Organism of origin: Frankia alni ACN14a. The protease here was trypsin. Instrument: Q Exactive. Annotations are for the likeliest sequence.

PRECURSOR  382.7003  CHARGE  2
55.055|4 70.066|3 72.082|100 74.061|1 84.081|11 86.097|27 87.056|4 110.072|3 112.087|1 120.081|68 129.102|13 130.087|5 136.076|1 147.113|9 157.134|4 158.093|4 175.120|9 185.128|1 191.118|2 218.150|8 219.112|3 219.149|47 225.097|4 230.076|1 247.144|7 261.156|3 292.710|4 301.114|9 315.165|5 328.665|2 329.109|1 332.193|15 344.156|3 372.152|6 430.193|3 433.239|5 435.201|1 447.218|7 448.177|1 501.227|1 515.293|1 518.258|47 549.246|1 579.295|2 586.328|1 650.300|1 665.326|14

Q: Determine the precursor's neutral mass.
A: From (m/z − 1.00728) × 2 we get 763.386 Da.

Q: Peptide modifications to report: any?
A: Negative.

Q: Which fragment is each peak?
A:
ion	m/z
immonium V	72.082
immonium F	120.081
a2	219.149
y5	518.258
y3	332.193
y6	665.326
y1-H2O	129.102
immonium K-NH3	84.081
internal-ADN	301.114
y1	147.113
y2	218.150
y4	447.218
b2	247.144
internal-ADNA	372.152
y3-NH3	315.165
y1-NH3	130.087
immonium N	87.056
internal-FA	219.112
y4-NH3	430.193
internal-FA-CO	191.118
y5-NH3	501.227
internal-DN	230.076

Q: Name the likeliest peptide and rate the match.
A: VFADNAK
Assignment confidence: firm

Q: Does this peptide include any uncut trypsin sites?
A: Zero missed sites.

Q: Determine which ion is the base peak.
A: It is immonium V at m/z 72.082: the immonium ion of valine.

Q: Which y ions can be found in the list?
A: y1, y2, y3, y4, y5 and y6.